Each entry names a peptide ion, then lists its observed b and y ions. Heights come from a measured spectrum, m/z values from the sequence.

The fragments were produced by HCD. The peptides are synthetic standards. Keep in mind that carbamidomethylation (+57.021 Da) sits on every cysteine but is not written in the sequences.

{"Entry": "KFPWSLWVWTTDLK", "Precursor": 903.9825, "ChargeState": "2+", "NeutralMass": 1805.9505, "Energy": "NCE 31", "mass_to_charge": [147.1128,260.1969,276.1707,375.2238,476.2715,577.3192,763.3985,766.4008,839.9351,862.4669,1044.5665,1048.5463,1161.6302,1230.6459,1248.6624,1434.7416,1531.7944,1547.7682], "intensity": [25,48,41,7,8,24,49,100,30,38,9,54,25,13,69,21,66,9], "assignment": ["y_1","y_2","b_2","y_3","y_4","y_5","y_6","y_12²⁺","y_13²⁺","y_7","b_8","y_8","y_9","b_9","y_10","y_11","y_12","b_12"]}

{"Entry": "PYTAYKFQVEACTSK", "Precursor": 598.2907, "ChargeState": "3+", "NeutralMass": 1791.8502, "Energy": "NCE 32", "mass_to_charge": [147.1128,234.1448,261.1234,335.1925,362.1711,433.2082,500.2504,566.2603,596.2715,680.8319,695.3029,716.3505,766.8743,794.3713,848.4060,922.4299,1069.4983,1197.5933], "intensity": [60,21,76,23,22,9,7,39,12,26,50,31,100,52,67,39,55,13], "assignment": ["y_1","y_2","b_2","y_3","b_3","b_4","b_8²⁺","y_5","b_5","y_11²⁺","y_6","y_12²⁺","y_13²⁺","y_7","y_14²⁺","y_8","y_9","y_10"]}

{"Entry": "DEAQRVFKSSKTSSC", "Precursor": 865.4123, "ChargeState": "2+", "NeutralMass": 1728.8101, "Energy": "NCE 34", "mass_to_charge": [179.0485,245.0768,266.0805,316.1139,353.1125,444.1725,454.1602,487.7563,531.2723,565.7792,574.7884,582.2552,600.2736,638.8359,643.8297,669.2872,689.3597,699.3420,707.8590,732.8757,743.3776,756.3193,776.3917,807.8989,846.4105,884.4142,974.5054,1031.4827,1061.5375,1130.5510,1148.5695,1276.6644,1286.6521], "intensity": [96,52,95,17,21,7,24,2,11,5,11,29,41,100,4,22,54,33,4,51,28,33,52,41,46,13,53,7,16,12,14,26,2], "assignment": ["y_1","b_2","y_2","b_3","y_3","b_4","y_4","b_8²⁺","b_9²⁺","y_10²⁺","b_10²⁺","y_5","b_5","b_11²⁺","y_11²⁺","y_6","b_12²⁺","b_6","y_12²⁺","b_13²⁺","y_13²⁺","y_7","b_14²⁺","y_14²⁺","b_7","y_8","b_8","y_9","b_9","y_10","b_10","b_11","y_11"]}

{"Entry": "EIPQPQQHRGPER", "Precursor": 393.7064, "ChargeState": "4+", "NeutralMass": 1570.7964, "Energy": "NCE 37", "mass_to_charge": [175.1190,243.1339,304.1616,307.6721,368.8601,376.2015,401.2143,440.2308,458.2358,504.2601,552.7865,616.8158], "intensity": [79,3,3,6,10,25,7,23,31,29,100,4], "assignment": ["y_1","b_2","y_2","y_5²⁺","y_9³⁺","y_6²⁺","y_3","y_7²⁺","y_4","y_8²⁺","y_9²⁺","y_10²⁺"]}

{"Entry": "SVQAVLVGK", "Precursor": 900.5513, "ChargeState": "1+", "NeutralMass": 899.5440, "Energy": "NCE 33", "mass_to_charge": [147.1128,187.1077,204.1343,303.2027,315.1663,386.2034,416.2867,485.2718,515.3552,586.3923,598.3559,697.4243,714.4509], "intensity": [3,8,20,17,44,100,30,60,11,7,29,7,4], "assignment": ["y_1","b_2","y_2","y_3","b_3","b_4","y_4","b_5","y_5","y_6","b_6","b_7","y_7"]}

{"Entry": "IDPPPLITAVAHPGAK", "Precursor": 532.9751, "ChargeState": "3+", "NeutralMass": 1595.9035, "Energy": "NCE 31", "mass_to_charge": [147.1128,229.1183,275.1714,340.1979,372.2242,426.2403,509.2831,580.3202,587.8508,636.3771,679.3886,684.9036,750.4257,851.4734,1174.6942], "intensity": [8,26,4,4,38,6,11,22,27,100,16,79,17,21,13], "assignment": ["y_1","b_2","y_3","y_7²⁺","y_4","y_9²⁺","y_5","y_6","y_12²⁺","y_13²⁺","y_7","y_14²⁺","y_8","y_9","y_12"]}

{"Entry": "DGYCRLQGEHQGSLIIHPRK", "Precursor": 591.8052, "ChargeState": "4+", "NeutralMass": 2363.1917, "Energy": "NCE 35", "mass_to_charge": [147.1128,173.0557,200.6370,269.1664,303.2139,325.7085,326.6290,336.1190,382.2505,400.2667,429.2544,438.7925,447.2003,491.2758,496.8810,510.8193,537.3256,574.8486,608.7618,623.6904,643.3780,650.4097,652.2508,672.7911,677.0339,701.3019,744.8179,750.3955,763.4937,801.3599,857.9019,893.3934,914.4440,950.4149,1020.6313,1079.4575,1148.6898,1216.5164], "intensity": [30,5,1,26,4,9,1,2,6,100,9,1,1,2,3,9,60,5,12,2,8,35,5,11,5,10,29,4,6,25,14,4,5,2,4,8,1,2], "assignment": ["y_1","b_2","y_3²⁺","y_4²⁺","y_2","y_5²⁺","b_5²⁺","b_3","y_6²⁺","y_3","y_11³⁺","y_7²⁺","b_7²⁺","y_13³⁺","b_13³⁺","y_9²⁺","y_4","y_10²⁺","b_10²⁺","y_16³⁺","y_11²⁺","y_5","b_5","b_11²⁺","y_17³⁺","b_12²⁺","b_13²⁺","y_19³⁺","y_6","b_14²⁺","b_15²⁺","b_7","b_16²⁺","b_8","y_9","b_9","y_10","b_10"]}

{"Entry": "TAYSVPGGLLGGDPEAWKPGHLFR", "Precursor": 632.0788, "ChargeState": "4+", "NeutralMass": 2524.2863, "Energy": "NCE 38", "mass_to_charge": [173.0921,175.1190,315.1795,322.1874,336.1554,363.7059,423.1874,446.5753,522.2559,556.3116,620.8329,629.3518,669.3593,726.4045,755.3835,783.8942,784.3988,840.4363,846.4356,854.4995,1040.5789,1111.6160,1240.6586,1337.7113], "intensity": [19,21,7,6,6,6,5,8,6,10,4,11,50,100,7,20,31,10,5,24,16,10,5,9], "assignment": ["b_2","y_1","y_5²⁺","y_2","b_3","y_6²⁺","b_4","y_11³⁺","b_5","y_9²⁺","y_10²⁺","y_5","y_11²⁺","y_6","y_13²⁺","y_14²⁺","b_23³⁺","y_15²⁺","b_9","y_7","y_8","y_9","y_10","y_11"]}

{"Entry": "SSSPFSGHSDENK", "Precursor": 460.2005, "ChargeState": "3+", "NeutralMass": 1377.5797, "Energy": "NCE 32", "mass_to_charge": [147.1128,175.0713,261.1557,262.1034,365.1617,390.1983,393.6725,394.1721,437.1885,437.6881,495.2016,505.2253,506.2245,510.7227,559.2491,592.2573,593.2566,602.7651,646.2811,729.3162,786.3376,787.3369,873.3697,874.3690,989.3959,1020.4381,1117.4908], "intensity": [21,39,37,1,14,14,12,4,42,16,2,10,3,65,100,40,8,28,2,18,29,8,73,27,2,35,3], "assignment": ["y_1","b_2","y_2","b_3","y_6²⁺","y_3","y_7²⁺","b_8²⁺","y_8²⁺","b_9²⁺","b_10²⁺","y_4","b_5","y_9²⁺","y_10²⁺","y_5","b_6","y_11²⁺","y_12²⁺","y_6","y_7","b_8","y_8","b_9","b_10","y_9","y_10"]}

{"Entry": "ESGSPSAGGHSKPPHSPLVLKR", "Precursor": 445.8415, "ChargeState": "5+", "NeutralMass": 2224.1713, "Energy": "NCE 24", "mass_to_charge": [175.1190,217.0819,363.2552,381.9048,406.7713,416.2980,499.3000,515.3664,537.3143,560.9934,572.3535,590.0041,622.3550,679.9170,725.5032,812.5353], "intensity": [6,100,29,7,13,12,6,9,34,44,23,77,89,6,20,8], "assignment": ["y_1","b_2","y_6²⁺","y_10³⁺","y_7²⁺","y_3","y_13³⁺","y_4","y_15³⁺","y_16³⁺","y_10²⁺","y_17³⁺","y_18³⁺","y_12²⁺","y_6","y_7"]}

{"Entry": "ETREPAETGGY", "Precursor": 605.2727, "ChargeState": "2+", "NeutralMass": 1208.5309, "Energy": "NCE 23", "mass_to_charge": [182.0812,231.0975,239.1026,296.1241,342.6692,387.1987,397.1718,407.1905,457.7143,486.2251,514.7358,516.2413,526.2144,540.7515,597.2515,613.2940,684.3311,694.3043,813.3737,823.3469,914.4214,971.4429,979.4479,1028.4644,1080.4956], "intensity": [100,5,87,59,1,8,79,4,13,23,69,26,14,1,3,4,31,21,95,4,67,57,8,61,1], "assignment": ["y_1","b_2","y_2","y_3","b_6²⁺","b_3","y_4","b_7²⁺","b_8²⁺","b_9²⁺","b_10²⁺","b_4","y_5","y_10²⁺","y_6","b_5","b_6","y_7","b_7","y_8","b_8","b_9","y_9","b_10","y_10"]}

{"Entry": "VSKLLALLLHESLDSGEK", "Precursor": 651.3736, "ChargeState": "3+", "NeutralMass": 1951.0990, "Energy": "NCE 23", "mass_to_charge": [147.1128,187.1077,315.2027,420.2089,428.2867,501.2303,541.3708,544.8632,557.7724,609.3845,614.3144,648.3199,670.8564,706.3750,762.9171,766.9560,819.4590,864.3945,883.5065,903.5040,927.0226,1001.4534], "intensity": [17,18,20,43,21,39,21,28,24,21,16,17,16,53,100,27,100,21,31,12,19,20], "assignment": ["y_1","b_2","b_3","y_4","b_4","y_9²⁺","b_5","b_10²⁺","y_10²⁺","b_11²⁺","y_11²⁺","y_6","y_12²⁺","y_13²⁺","y_14²⁺","b_14²⁺","y_15²⁺","y_8","y_16²⁺","b_17²⁺","y_17²⁺","y_9"]}

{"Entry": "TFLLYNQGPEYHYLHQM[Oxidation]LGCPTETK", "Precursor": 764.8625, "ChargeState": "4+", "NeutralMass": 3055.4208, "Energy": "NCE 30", "mass_to_charge": [147.1128,248.1605,249.1234,362.2074,377.2031,475.2915,478.2508,575.3035,659.2999,707.3240,726.3312,735.3342,769.0174,792.3557,797.3736,807.0317,860.3997,861.3862,865.9031,894.0823,899.0808,905.4397,937.0965,947.4348,1060.4824,1088.9932,1210.0439], "intensity": [7,15,100,39,3,6,2,23,7,7,10,2,2,15,9,11,2,18,11,6,6,7,13,11,17,34,8], "assignment": ["y_1","y_2","b_2","b_3","y_3","b_4","y_4","y_5","y_11²⁺","y_17³⁺","y_18³⁺","y_6","y_19³⁺","y_7","y_13²⁺","y_20³⁺","b_21³⁺","y_21³⁺","y_14²⁺","b_22³⁺","y_22³⁺","y_8","b_23³⁺","y_15²⁺","y_17²⁺","y_18²⁺","y_20²⁺"]}